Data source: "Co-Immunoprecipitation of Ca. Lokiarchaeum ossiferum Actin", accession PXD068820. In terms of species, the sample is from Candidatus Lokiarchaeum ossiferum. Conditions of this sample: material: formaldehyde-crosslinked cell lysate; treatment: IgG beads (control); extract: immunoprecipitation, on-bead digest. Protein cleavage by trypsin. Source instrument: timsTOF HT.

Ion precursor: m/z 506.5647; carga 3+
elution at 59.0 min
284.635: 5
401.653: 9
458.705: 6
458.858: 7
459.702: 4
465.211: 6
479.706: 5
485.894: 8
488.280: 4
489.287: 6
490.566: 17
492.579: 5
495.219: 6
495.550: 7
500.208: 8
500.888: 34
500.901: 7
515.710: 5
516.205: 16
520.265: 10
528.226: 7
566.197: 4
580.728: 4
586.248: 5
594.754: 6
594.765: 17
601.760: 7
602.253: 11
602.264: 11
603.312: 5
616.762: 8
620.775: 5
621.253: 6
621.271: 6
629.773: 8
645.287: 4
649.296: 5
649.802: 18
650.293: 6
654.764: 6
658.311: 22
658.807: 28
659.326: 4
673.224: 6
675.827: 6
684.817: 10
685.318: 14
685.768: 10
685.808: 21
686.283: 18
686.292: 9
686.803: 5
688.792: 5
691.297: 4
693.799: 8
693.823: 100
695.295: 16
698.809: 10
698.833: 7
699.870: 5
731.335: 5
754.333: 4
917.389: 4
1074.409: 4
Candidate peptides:
1. MALFWDLDQVNK, carrying a calcium ion in place of two protons (+37.947 Da) at an undetermined site 0.90
Protein match: Glutamate dehydrogenase (NEF87_004432, A0ABY6HZ48)
What each peak is:
488.280	y_4
500.888	p-NH3+++
528.226	y_8++
601.760	y_9++
603.312	y_5
649.296	y_10-H2O++
649.802	y_10-NH3++
658.311	y_10++
658.807	y_10++ isotope
684.817	y_11-H2O++
685.318	y_11-NH3++
693.823	y_11++